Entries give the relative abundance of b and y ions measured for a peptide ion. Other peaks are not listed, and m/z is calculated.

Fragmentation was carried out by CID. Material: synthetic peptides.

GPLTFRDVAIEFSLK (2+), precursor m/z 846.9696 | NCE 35
[
260.1969 90 [y2]
268.1656 21 [b3]
347.2289 243 [y3]
369.2133 30 [b4]
394.2085 1 [b7^2+]
404.2342 7 [y7^2+]
443.7427 10 [b8^2+]
453.7684 13 [y8^2+]
479.2613 36 [b9^2+]
494.2973 556 [y4]
511.2819 7 [y9^2+]
516.2817 39 [b5]
589.3324 25 [y10^2+]
600.3246 116 [b11^2+]
623.3399 500 [y5]
662.8666 21 [y11^2+]
672.3828 127 [b6]
673.8588 77 [b12^2+]
713.3904 153 [y12^2+]
717.3748 92 [b13^2+]
736.4240 169 [y6]
769.9325 53 [y13^2+]
773.9169 78 [b14^2+]
787.4097 391 [b7]
807.4611 245 [y7]
818.4589 126 [y14^2+]
886.4781 230 [b8]
906.5295 233 [y8]
957.5153 370 [b9]
1021.5565 117 [y9]
1070.5994 924 [b10]
1177.6576 40 [y10]
1199.6418 999 [b11]
1324.7260 23 [y11]
1346.7103 333 [b12]
1425.7737 40 [y12]
1433.7423 252 [b13]
1538.8577 15 [y13]
1546.8264 328 [b14]
]

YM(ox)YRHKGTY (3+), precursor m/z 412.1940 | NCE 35
[
182.0812 230 [y1]
283.1288 46 [y2]
303.1557 25 [y5^2+]
311.1060 95 [b2]
315.6389 100 [b4^2+]
340.1503 31 [y3]
381.2063 61 [y6^2+]
384.1683 27 [b5^2+]
448.2158 50 [b6^2+]
462.7379 999 [y7^2+]
468.2453 71 [y4]
474.1693 8 [b3]
476.7265 47 [b7^2+]
527.2504 616 [b8^2+]
536.2557 930 [y8^2+]
605.3042 54 [y5]
630.2704 8 [b4]
761.4053 3 [y6]
767.3293 9 [b5]
895.4243 1 [b6]
]

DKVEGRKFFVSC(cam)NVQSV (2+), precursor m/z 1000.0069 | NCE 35
[
333.1768 21 [y3]
343.1976 23 [b3]
432.2453 11 [y4]
472.2402 53 [b4]
529.2617 18 [b5]
546.2882 28 [y5]
554.3009 13 [b9^2+]
647.3511 7 [b11^2+]
685.3628 54 [b6]
706.3188 28 [y6]
727.3665 41 [b12^2+]
764.3904 38 [y13^2+]
784.3879 100 [b13^2+]
793.3509 93 [y7]
813.4577 157 [b7]
828.9117 55 [y14^2+]
833.9221 361 [b14^2+]
878.4460 100 [y15^2+]
892.4193 70 [y8]
897.9514 670 [b15^2+]
941.4674 335 [b16^2+]
942.4935 999 [y16^2+]
960.5261 189 [b8]
1039.4877 47 [y9]
1107.5946 163 [b9]
1186.5562 22 [y10]
1206.6630 557 [b10]
1293.6949 50 [b11]
1314.6511 51 [y11]
1453.7256 22 [b12]
1470.7522 17 [y12]
1527.7737 159 [y13]
1567.7686 24 [b13]
1656.8163 42 [y14]
1666.8370 56 [b14]
1755.8846 13 [y15]
1794.8955 3 [b15]
]

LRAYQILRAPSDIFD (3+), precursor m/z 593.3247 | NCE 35
[
171.1184 1 [b3^2+]
270.1924 1 [b2]
281.1132 152 [y2]
316.6794 1 [b5^2+]
341.2296 1 [b3]
373.2214 6 [b6^2+]
394.1973 4 [y3]
429.7634 8 [b7^2+]
460.7273 2 [y8^2+]
504.2929 2 [b4]
507.8140 48 [b8^2+]
509.2242 5 [y4]
517.2693 4 [y9^2+]
543.3326 42 [b9^2+]
591.8589 1 [b10^2+]
596.2562 1 [y5]
632.3515 3 [b5]
635.3749 10 [b11^2+]
692.8884 155 [b12^2+]
693.3090 155 [y6]
719.3723 1 [y12^2+]
745.4355 4 [b6]
749.4304 999 [b13^2+]
764.3461 17 [y7]
822.9647 185 [b14^2+]
858.5196 1 [b7]
920.4472 3 [y8]
1014.6207 1 [b8]
1033.5312 2 [y9]
1085.6578 1 [b9]
1146.6154 1 [y10]
]

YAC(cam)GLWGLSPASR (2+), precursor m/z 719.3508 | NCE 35
[
235.1077 18 [b2]
262.1510 15 [y2]
333.1881 11 [y3]
344.1928 1 [y7^2+]
395.1384 95 [b3]
430.2408 619 [y4]
437.2325 1 [y8^2+]
452.1598 31 [b4]
517.2729 940 [y5]
522.2853 5 [y10^2+]
565.2439 353 [b5]
602.3006 414 [y11^2+]
630.3569 178 [y6]
637.8192 35 [y12^2+]
687.3784 999 [y7]
751.3232 465 [b6]
808.3447 108 [b7]
873.4577 933 [y8]
921.4287 452 [b8]
986.5418 63 [y9]
1008.4608 294 [b9]
1043.5632 186 [y10]
1105.5135 6 [b10]
1176.5507 31 [b11]
1203.5939 51 [y11]
1263.5826 24 [b12]
1274.6310 1 [y12]
]

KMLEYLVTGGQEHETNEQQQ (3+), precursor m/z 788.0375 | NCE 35
[
251.6383 1 [b4^2+]
260.1427 5 [b2]
275.1350 38 [y2]
333.1700 4 [b5^2+]
373.2268 6 [b3]
403.1936 25 [y3]
439.2462 6 [b7^2+]
489.7701 10 [b8^2+]
502.2694 14 [b4]
507.2178 2 [y8^2+]
518.2808 8 [b9^2+]
532.2361 15 [y4]
646.2791 31 [y5]
665.3327 26 [b5]
675.3421 22 [b12^2+]
743.3137 97 [y13^2+]
743.8716 97 [b13^2+]
747.3268 24 [y6]
778.4167 114 [b6]
808.3929 18 [b14^2+]
849.3899 21 [y15^2+]
858.9167 82 [b15^2+]
876.3694 7 [y7]
877.4852 59 [b7]
915.9382 212 [b16^2+]
930.9216 13 [y16^2+]
978.5328 40 [b8]
980.4595 452 [b17^2+]
995.4429 8 [y17^2+]
1013.4283 10 [y8]
1035.5543 67 [b9]
1044.4888 752 [b18^2+]
1051.9849 7 [y18^2+]
1092.5758 10 [b10]
1108.5181 999 [b19^2+]
1117.5051 26 [y19^2+]
1142.4708 4 [y9]
1220.6344 7 [b11]
1270.5294 1 [y10]
1327.5509 2 [y11]
1349.6770 1 [b12]
1384.5724 1 [y12]
1486.7358 1 [b13]
1716.8262 1 [b15]
1959.9116 1 [b17]
]

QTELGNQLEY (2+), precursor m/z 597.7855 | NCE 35
[
182.0812 546 [y1]
230.1135 84 [b2]
311.1237 158 [y2]
359.1561 66 [b3]
424.2078 159 [y3]
472.2402 170 [b4]
529.2617 87 [b5]
552.2664 154 [y4]
643.3046 165 [b6]
666.3093 60 [y5]
723.3308 105 [y6]
771.3632 250 [b7]
836.4149 101 [y7]
884.4472 416 [b8]
1013.4898 999 [b9]
]

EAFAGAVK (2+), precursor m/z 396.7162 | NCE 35
[
147.1128 139 [y1]
201.0870 34 [b2]
223.1421 2 [y5^2+]
246.1812 413 [y2]
296.6763 345 [y6^2+]
317.2183 160 [y3]
332.1949 3 [y7^2+]
348.1554 14 [b3]
374.2398 999 [y4]
419.1925 8 [b4]
445.2769 295 [y5]
476.2140 4 [b5]
547.2511 5 [b6]
592.3453 122 [y6]
646.3195 11 [b7]
663.3824 5 [y7]
]

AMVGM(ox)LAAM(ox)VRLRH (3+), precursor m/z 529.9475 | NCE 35
[
156.0768 30 [y1]
203.0849 99 [b2]
213.1346 9 [y3^2+]
291.1852 10 [y4^2+]
302.1533 40 [b3]
312.1779 10 [y2]
340.7194 24 [y5^2+]
359.1747 25 [b4]
414.2371 45 [y6^2+]
425.2619 13 [y3]
449.7556 121 [y7^2+]
485.2742 211 [y8^2+]
506.2101 147 [b5]
541.8162 167 [y9^2+]
581.3630 8 [y4]
582.2903 36 [b11^2+]
615.3339 178 [y10^2+]
619.2942 46 [b6]
638.8323 20 [b12^2+]
643.8447 864 [y11^2+]
680.4315 41 [y5]
690.3314 38 [b7]
693.3788 999 [y12^2+]
716.8829 86 [b13^2+]
758.8991 12 [y13^2+]
761.3685 19 [b8]
827.4669 47 [y6]
898.5040 4 [y7]
908.4039 6 [b9]
1007.4722 3 [b10]
1286.6820 1 [y11]
]

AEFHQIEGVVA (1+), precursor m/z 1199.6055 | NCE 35
[
485.2143 30 [b4]
613.2729 143 [b5]
715.3985 4 [y7]
726.3569 211 [b6]
852.4574 24 [y8]
855.3995 227 [b7]
912.4210 159 [b8]
999.5258 62 [y9]
1011.4894 999 [b9]
1110.5579 802 [b10]
1128.5684 2 [y10]
]

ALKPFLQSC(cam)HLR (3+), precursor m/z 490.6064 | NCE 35
[
157.1153 52 [b3^2+]
175.1190 26 [y1]
185.1284 46 [b2]
205.6417 1 [b4^2+]
213.1346 16 [y3^2+]
279.1759 5 [b5^2+]
288.2030 42 [y2]
293.1499 17 [y4^2+]
313.2234 21 [b3]
335.7180 16 [b6^2+]
336.6660 53 [y5^2+]
399.7473 24 [b7^2+]
400.6952 31 [y6^2+]
410.2762 14 [b4]
425.2619 80 [y3]
457.2373 50 [y7^2+]
523.2786 5 [b9^2+]
530.7715 39 [y8^2+]
557.3446 52 [b5]
579.2979 999 [y9^2+]
585.2926 78 [y4]
591.8080 31 [b10^2+]
643.3453 618 [y10^2+]
648.3501 35 [b11^2+]
670.4286 83 [b6]
672.3246 235 [y5]
699.8874 45 [y11^2+]
798.4872 15 [b7]
800.3832 68 [y6]
885.5193 6 [b8]
913.4672 46 [y7]
1045.5499 3 [b9]
1060.5356 8 [y8]
1157.5884 3 [y9]
]

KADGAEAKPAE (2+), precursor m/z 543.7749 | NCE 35
[
200.1394 138 [b2]
219.0975 77 [y2]
315.1663 461 [b3]
316.1503 856 [y3]
386.2034 49 [b8^2+]
434.7298 57 [b9^2+]
443.2249 163 [b5]
444.2089 158 [y9^2+]
444.2453 158 [y4]
470.2484 679 [b10^2+]
515.2824 280 [y5]
572.2675 517 [b6]
643.3046 443 [b7]
644.3250 320 [y6]
715.3621 52 [y7]
771.3995 999 [b8]
772.3835 555 [y8]
887.4105 218 [y9]
958.4476 453 [y10]
]

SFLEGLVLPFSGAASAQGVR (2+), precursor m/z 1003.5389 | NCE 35
[
331.2088 8 [y3]
348.1918 5 [b3]
452.2358 1 [y10^2+]
459.2674 22 [y4]
477.2344 5 [b4]
525.7700 1 [y11^2+]
530.3045 16 [y5]
534.2559 7 [b5]
574.2964 5 [y12^2+]
617.3365 53 [y6]
647.3399 56 [b6]
680.3726 1 [y14^2+]
688.3737 38 [y7]
736.9146 2 [y15^2+]
746.4083 157 [b7]
759.4108 12 [y8]
765.4254 7 [y16^2+]
816.4323 65 [y9]
859.4924 205 [b8]
886.4887 15 [y18^2+]
903.4643 47 [y10]
956.5452 8 [b9]
960.0229 1 [y19^2+]
1050.5327 16 [y11]
1103.6135 16 [b10]
1147.5854 999 [y12]
1190.6456 21 [b11]
1247.6670 5 [b12]
1260.6696 386 [y13]
1318.7042 13 [b13]
1359.7379 114 [y14]
1389.7413 20 [b14]
1472.8220 9 [y15]
1476.7733 8 [b15]
1529.8435 20 [y16]
1547.8104 9 [b16]
1658.8860 3 [y17]
1675.8690 9 [b17]
1732.8905 1 [b18]
1771.9701 1 [y18]
1831.9589 10 [b19]
]